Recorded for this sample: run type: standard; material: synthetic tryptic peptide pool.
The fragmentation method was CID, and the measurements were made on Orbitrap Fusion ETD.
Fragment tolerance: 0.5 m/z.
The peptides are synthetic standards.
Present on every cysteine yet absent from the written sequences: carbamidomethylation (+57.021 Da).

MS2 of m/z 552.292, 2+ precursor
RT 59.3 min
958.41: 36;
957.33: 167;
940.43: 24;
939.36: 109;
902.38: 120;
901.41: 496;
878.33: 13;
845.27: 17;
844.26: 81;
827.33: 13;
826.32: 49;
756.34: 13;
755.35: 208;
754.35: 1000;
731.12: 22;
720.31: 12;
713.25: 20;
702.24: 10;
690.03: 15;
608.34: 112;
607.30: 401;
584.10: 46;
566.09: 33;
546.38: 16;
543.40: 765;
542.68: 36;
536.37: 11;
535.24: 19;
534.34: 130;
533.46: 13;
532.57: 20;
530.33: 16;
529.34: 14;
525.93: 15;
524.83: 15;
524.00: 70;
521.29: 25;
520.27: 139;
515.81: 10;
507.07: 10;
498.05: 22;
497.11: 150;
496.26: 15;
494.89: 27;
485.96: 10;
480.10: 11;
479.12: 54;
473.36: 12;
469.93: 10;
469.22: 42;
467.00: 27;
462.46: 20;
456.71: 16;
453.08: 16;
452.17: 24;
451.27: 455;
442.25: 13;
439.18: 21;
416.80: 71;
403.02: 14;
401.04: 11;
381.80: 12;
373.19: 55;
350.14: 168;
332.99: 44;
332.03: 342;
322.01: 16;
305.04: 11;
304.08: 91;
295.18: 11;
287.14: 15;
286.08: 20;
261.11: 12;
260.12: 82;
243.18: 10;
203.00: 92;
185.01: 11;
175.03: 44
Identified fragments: 754.35 = y6 | 543.40 = precursor-H2O^2 | 901.41 = y7 | 451.27 = y7^2 | 607.30 = y5 | 332.03 = b3-H2O | 755.35 = y6 isotope | 350.14 = b3 | 957.33 = b8 | 497.11 = b4 | 520.27 = y4 | 902.38 = y7 isotope | 608.34 = y5 isotope | 939.36 = b8-H2O | 203.00 = b2 | 304.08 = y5^2 | 260.12 = y2 | 844.26 = b7 | 373.19 = y3 | 479.12 = b4-H2O | 826.32 = b7-H2O | 584.10 = b5 | 175.03 = a2 | 469.22 = a4 | 958.41 = b8 isotope | 566.09 = b5-H2O | 494.89 = y8^2 | 521.29 = y4 isotope | 940.43 = b8-H2O isotope | 498.05 = b4 isotope | 731.12 = b6 | 713.25 = b6-H2O | 845.27 = b7 isotope | 827.33 = b7-H2O isotope | 480.10 = b4-H2O isotope
Best candidate: DSFFSFLLK
Conf.: near certain, 99%
Also possible: none in contention
PTMs: none
Elemental formula: C55H78N10O14
Explained intensity: 86%
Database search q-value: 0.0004
Precursor neutral mass: 1102.569 Da
Order taken from the database: none